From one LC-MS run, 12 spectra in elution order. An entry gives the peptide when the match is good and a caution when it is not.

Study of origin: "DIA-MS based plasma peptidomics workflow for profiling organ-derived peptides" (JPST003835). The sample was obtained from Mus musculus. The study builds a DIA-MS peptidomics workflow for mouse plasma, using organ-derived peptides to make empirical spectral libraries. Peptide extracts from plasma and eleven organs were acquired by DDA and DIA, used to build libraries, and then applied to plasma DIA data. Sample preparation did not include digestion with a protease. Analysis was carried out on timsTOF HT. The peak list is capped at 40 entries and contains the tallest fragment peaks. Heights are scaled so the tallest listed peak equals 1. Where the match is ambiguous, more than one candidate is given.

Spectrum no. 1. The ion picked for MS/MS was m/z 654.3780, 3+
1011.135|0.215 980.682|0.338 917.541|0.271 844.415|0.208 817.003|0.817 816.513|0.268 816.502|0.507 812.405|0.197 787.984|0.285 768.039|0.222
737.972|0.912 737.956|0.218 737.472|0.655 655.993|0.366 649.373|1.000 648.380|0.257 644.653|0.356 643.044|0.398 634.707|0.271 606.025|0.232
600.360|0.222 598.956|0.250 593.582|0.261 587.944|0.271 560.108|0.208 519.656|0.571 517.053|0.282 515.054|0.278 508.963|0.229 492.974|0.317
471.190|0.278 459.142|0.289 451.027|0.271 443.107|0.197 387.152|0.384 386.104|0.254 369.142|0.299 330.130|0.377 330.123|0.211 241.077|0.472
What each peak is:
- y8+, 980.682
- y13++, 737.472
- y14++, 787.984
- y15++, 816.502
- b3+, 330.130
- b4+, 387.152
- b2-H2O+, 241.077
- b4-H2O+, 369.142
- precursor-H2O+++, 648.380
- y13++ iso1, 737.972
- y15++ iso1, 817.003
First choice: [Acetyl]-SEAGTPEGPIKKKRPPVK, tentative, 60%

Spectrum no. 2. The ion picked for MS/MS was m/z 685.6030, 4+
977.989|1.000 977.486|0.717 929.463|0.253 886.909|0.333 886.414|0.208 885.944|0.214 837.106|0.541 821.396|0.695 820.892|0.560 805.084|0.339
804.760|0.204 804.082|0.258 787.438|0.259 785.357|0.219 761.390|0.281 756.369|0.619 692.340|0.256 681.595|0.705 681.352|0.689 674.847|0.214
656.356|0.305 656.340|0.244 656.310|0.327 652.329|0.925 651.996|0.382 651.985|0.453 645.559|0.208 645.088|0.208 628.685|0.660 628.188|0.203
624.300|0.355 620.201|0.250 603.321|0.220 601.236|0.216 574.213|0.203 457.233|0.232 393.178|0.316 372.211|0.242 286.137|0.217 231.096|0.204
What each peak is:
- y5+, 656.310
- y6+, 785.357
- y6++, 393.178
- y7++, 457.233
- y13++, 821.396
- y16++, 977.486
- y16+++, 651.996
- y19+++, 761.390
- y20+++, 804.082
- y21+++, 837.106
- b2+, 231.096
- b12-NH3++, 656.340
- precursor-NH3++++, 681.352
- y16++ iso1, 977.989
First choice: TEVKNTLPSKETIQQEKEHNERT, fairly confident, 90%
Modified residues: none; Calculated monoisotopic mass: 2738.3835 Da; Bonds covered: 8 of 22

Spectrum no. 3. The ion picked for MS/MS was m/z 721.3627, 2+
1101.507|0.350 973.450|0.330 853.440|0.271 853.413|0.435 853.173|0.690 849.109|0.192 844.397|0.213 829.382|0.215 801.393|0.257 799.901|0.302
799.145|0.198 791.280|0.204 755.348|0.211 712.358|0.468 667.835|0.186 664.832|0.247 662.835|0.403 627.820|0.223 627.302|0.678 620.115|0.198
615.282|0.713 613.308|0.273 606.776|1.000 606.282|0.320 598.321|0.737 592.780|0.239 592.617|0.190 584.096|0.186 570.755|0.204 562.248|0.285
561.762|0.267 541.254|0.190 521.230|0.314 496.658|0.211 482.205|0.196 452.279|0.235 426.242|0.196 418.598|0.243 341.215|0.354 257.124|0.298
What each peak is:
- y8+, 844.397
- y9+, 973.450
- y10+, 1101.507
- y11++, 615.282
- y12++, 664.832
- b3+, 341.215
- b5+, 598.321
- b11++, 627.302
- y11-H2O++, 606.282
- y11-NH3++, 606.776
- b12-H2O++, 667.835
- precursor-H2O++, 712.358
- internal-QQ, 257.124
First choice: LVQQEDDKPEAVA, confident, 99%
Modified residues: none; Calculated monoisotopic mass: 1440.7096 Da; Bonds covered: 6 of 12

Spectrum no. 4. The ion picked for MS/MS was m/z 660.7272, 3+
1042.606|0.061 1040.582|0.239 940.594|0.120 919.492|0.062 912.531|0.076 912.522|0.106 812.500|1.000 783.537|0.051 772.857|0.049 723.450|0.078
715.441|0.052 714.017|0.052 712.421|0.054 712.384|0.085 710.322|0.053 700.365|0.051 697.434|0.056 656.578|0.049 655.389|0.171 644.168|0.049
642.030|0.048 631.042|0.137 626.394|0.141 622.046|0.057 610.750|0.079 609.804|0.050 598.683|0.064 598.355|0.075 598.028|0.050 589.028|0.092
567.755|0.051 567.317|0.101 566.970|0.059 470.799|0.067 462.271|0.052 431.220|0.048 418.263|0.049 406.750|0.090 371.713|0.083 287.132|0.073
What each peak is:
- y7+, 715.441
- y8+, 812.500
- y8++, 406.750
- y9+, 940.594
- y9++, 470.799
- b6+, 626.394
- b7+, 697.434
- b10+, 912.522
- b11+, 1040.582
- internal-SAQ, 287.132
First choice: AVSRVLAGSAQKPASRVLVA, fairly confident, 90%
Modified residues: none; Calculated monoisotopic mass: 1979.1640 Da; Bonds covered: 6 of 19

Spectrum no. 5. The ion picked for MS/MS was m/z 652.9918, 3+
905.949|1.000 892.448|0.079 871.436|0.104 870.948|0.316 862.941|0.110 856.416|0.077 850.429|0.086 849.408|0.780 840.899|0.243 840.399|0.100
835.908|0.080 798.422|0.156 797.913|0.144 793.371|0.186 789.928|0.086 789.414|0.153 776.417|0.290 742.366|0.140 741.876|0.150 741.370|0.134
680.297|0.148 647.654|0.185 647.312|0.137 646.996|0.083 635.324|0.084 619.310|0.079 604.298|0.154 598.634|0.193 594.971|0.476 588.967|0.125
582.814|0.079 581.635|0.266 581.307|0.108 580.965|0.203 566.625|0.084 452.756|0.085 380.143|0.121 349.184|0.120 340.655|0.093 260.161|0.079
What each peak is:
- y2+, 260.161
- y7+, 776.417
- y8++, 452.756
- y14++, 789.414
- y15++, 870.948
- y15+++, 580.965
- y16+++, 619.310
- b3+, 380.143
- b7+, 793.371
- b13++, 741.370
- b15++, 849.408
- b16++, 905.949
- b15-H2O++, 840.399
- b15-NH3++, 840.899
- precursor-NH3+++, 647.312
- b13++ iso1, 741.876
First choice: TDYGKDLMEKAKTSEIQ, confident, 99%
Modified residues: none; Calculated monoisotopic mass: 1955.9510 Da; Bonds covered: 9 of 16

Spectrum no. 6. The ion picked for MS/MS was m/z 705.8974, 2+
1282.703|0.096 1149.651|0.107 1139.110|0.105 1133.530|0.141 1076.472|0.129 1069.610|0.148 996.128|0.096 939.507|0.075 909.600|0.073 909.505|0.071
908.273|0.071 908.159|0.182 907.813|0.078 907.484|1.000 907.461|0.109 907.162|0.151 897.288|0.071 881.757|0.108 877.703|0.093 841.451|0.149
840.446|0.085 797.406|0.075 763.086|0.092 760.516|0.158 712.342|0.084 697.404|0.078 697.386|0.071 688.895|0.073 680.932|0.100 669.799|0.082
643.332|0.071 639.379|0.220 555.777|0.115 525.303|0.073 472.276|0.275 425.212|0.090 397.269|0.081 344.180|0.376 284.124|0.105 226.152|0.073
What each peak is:
- y3+, 344.180
- y4+, 472.276
- y12+, 1282.703
- b2+, 226.152
- b5+, 525.303
- b8+, 840.446
- b9+, 939.507
- b12++, 639.379
- precursor-NH3++, 697.386
- internal-PAD, 284.124
First choice: KPADITDVVKPID, confident, 99%
Modified residues: none; Calculated monoisotopic mass: 1409.7766 Da; Bonds covered: 7 of 12

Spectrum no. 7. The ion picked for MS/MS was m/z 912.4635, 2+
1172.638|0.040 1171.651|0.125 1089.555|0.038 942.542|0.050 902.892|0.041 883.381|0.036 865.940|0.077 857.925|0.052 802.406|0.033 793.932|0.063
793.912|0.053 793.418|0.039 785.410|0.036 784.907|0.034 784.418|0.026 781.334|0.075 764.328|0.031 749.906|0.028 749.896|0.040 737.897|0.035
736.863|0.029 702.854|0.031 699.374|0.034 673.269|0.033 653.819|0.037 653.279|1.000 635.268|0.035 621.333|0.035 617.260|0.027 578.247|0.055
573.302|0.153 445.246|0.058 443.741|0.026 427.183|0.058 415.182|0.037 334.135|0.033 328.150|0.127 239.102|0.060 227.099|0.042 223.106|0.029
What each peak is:
- y2+, 239.102
- y4+, 427.183
- y6+, 653.279
- y7+, 781.334
- b4+, 445.246
- b5+, 573.302
- b8+, 942.542
- b10+, 1171.651
- b12++, 699.374
- b13++, 749.896
- b14++, 793.418
- y6-H2O+, 635.268
- b14-H2O++, 784.418
- b14-NH3++, 784.907
- b15-H2O++, 865.940
- internal-PET, 328.150
- internal-PETS, 415.182
- internal-PETSY, 578.247
- b14-NH3++ iso1, 785.410
First choice: SPFLQKQLTQPETSYG, confident, 99%
Modified residues: none; Calculated monoisotopic mass: 1822.9101 Da; Bonds covered: 8 of 15

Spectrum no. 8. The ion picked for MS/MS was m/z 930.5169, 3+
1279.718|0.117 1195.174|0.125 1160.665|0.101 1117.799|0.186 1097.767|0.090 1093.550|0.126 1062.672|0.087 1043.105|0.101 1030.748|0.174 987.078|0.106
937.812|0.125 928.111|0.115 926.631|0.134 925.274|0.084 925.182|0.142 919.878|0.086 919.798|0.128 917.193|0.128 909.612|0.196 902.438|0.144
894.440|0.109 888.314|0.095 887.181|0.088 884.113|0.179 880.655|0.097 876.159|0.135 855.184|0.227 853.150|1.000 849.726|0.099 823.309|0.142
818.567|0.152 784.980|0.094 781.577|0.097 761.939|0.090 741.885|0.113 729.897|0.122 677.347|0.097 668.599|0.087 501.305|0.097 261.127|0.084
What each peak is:
- y20++, 1195.174
- y22+++, 853.150
First choice: MTPAAFSALPRWKQQNIKKEKGLF, tentative, 60%

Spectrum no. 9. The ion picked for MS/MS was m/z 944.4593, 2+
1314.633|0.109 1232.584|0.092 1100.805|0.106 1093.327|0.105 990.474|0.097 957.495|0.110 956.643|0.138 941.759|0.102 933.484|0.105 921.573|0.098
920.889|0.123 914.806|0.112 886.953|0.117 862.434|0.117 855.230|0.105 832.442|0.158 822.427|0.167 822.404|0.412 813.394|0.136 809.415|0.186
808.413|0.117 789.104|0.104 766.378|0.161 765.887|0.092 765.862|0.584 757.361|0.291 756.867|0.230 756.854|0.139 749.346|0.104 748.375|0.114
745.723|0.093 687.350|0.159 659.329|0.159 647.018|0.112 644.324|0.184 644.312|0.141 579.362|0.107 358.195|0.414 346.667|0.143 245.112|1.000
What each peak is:
- y2+, 245.112
- y3+, 358.195
- y6+, 687.350
- b5+, 644.324
- b12+, 1314.633
- b14++, 765.862
- b15++, 822.404
- b14-H2O++, 756.854
- b15-H2O++, 813.394
First choice: MRINESIGQGDLSELPE, fairly confident, 90%
Modified residues: none; Calculated monoisotopic mass: 1886.9044 Da; Bonds covered: 5 of 16

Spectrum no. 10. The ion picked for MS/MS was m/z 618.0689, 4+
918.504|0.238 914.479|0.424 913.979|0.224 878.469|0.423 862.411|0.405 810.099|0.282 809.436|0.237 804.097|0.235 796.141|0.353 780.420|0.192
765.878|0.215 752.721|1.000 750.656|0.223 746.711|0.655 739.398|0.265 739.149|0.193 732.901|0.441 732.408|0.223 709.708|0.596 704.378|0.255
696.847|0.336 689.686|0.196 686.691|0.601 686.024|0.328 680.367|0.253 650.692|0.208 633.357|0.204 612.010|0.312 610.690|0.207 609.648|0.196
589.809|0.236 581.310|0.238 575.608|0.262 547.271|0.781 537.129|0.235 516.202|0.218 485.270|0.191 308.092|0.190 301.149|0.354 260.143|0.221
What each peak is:
- y5+, 516.202
- y12++, 696.847
- y15++, 878.469
- y16++, 913.979
- y16+++, 609.648
- y18+++, 686.024
- y19+++, 709.708
- y20+++, 752.721
- internal-ATQ, 301.149
- y16++ iso1, 914.479
First choice: GGVEATQALIHHLQELQKSGHTD, fairly confident, 90%
Modified residues: none; Calculated monoisotopic mass: 2468.2408 Da; Bonds covered: 7 of 22

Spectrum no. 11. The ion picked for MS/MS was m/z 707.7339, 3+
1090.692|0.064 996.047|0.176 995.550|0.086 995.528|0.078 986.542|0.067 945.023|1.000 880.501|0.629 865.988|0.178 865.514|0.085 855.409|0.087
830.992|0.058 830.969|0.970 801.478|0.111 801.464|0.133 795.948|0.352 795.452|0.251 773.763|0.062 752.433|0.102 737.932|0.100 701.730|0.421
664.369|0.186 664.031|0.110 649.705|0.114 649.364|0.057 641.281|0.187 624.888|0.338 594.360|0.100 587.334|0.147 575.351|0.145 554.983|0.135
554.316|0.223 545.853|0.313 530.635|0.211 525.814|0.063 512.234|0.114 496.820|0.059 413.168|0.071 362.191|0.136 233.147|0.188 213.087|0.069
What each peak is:
- y2+, 233.147
- y3+, 362.191
- b6+, 594.360
- b8+, 752.433
- b9+, 865.514
- b11++, 525.814
- b12++, 575.351
- b13++, 624.888
- b15++, 737.932
- b16++, 795.452
- b17++, 830.969
- b18++, 880.501
- b19++, 945.023
- b20++, 995.550
- y8-H2O+, 855.409
- b20-H2O++, 986.542
- precursor-H2O+++, 701.730
- internal-PEDA, 413.168
- internal-PEDAV, 512.234
- internal-PEDAVE, 641.281
- b16++ iso1, 795.948
- b20++ iso1, 996.047
First choice: SAPPKLASLKGVVPEDAVETL, confident, 99%
Modified residues: none; Calculated monoisotopic mass: 2120.1729 Da; Bonds covered: 12 of 20

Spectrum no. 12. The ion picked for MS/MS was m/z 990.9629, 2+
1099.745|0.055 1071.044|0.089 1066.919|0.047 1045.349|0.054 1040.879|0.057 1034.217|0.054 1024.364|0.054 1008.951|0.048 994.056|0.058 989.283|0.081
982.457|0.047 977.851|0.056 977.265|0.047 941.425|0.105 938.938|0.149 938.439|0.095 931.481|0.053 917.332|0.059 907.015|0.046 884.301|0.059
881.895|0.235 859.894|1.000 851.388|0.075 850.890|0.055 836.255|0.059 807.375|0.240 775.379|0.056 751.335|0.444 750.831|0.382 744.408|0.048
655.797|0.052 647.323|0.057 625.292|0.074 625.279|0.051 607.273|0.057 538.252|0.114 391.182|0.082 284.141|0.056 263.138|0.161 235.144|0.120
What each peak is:
- y4+, 391.182
- y5+, 538.252
- y6+, 625.279
- y14++, 859.894
- y15++, 941.425
- b2+, 263.138
- b5+, 647.323
- b6+, 775.379
- b7+, 931.481
- b14++, 881.895
- b15++, 938.439
- y6-H2O+, 607.273
- y14-H2O++, 850.890
- y14-NH3++, 851.388
- a2+, 235.144
- precursor-NH3++, 982.457
- internal-PW, 284.141
- b15++ iso1, 938.938
First choice: VYPWTQRYFDSFGDLS, confident, 99%
Modified residues: none; Calculated monoisotopic mass: 1979.9054 Da; Bonds covered: 10 of 15